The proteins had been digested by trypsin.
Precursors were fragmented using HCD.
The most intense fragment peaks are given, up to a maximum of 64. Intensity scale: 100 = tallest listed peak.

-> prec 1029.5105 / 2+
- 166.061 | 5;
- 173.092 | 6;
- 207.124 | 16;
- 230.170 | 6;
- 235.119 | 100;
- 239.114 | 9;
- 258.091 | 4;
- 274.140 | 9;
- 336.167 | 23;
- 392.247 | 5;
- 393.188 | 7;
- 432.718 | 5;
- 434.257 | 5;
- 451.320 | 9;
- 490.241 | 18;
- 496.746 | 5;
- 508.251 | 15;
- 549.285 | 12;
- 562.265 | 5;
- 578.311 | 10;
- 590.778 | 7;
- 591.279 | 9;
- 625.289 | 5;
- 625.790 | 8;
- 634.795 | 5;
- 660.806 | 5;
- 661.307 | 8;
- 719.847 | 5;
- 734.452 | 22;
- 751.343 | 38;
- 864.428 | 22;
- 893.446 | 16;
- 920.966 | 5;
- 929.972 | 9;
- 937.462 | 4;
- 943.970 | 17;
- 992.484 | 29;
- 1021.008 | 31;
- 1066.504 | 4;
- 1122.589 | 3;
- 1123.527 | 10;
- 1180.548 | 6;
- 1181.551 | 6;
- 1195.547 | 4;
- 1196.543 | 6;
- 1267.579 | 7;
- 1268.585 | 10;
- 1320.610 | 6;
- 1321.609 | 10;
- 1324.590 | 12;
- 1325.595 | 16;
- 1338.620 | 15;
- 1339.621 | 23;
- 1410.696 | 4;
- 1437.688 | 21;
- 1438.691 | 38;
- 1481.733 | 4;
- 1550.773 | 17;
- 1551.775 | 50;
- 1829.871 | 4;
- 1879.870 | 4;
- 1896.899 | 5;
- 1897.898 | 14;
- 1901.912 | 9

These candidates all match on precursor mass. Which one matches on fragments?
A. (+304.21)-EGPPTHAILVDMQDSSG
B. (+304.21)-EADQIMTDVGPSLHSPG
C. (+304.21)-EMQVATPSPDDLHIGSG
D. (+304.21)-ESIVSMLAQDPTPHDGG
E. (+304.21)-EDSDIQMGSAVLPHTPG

Option E. Matched b and y ions by option: 1 for A, 6 for B, 2 for C, 2 for D and 14 for E.

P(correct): 99%
Peak annotations:
b4+	751.343
b6+	992.484
b10+ 13C	1339.621
PHT internal	336.167
b5+	864.428
b11+	1437.688
y5-H2O+	490.241
b12+	1550.773
y5+	508.251
b10+	1338.620
b2+	549.285
b7+	1123.527
b9+ 13C	1268.585
y3+	274.140
b9+	1267.579
y4-H2O+	393.188
y2+	173.092
b10-H2O+	1320.610
b8+ 13C	1181.551
b8+	1180.548
b1+	434.257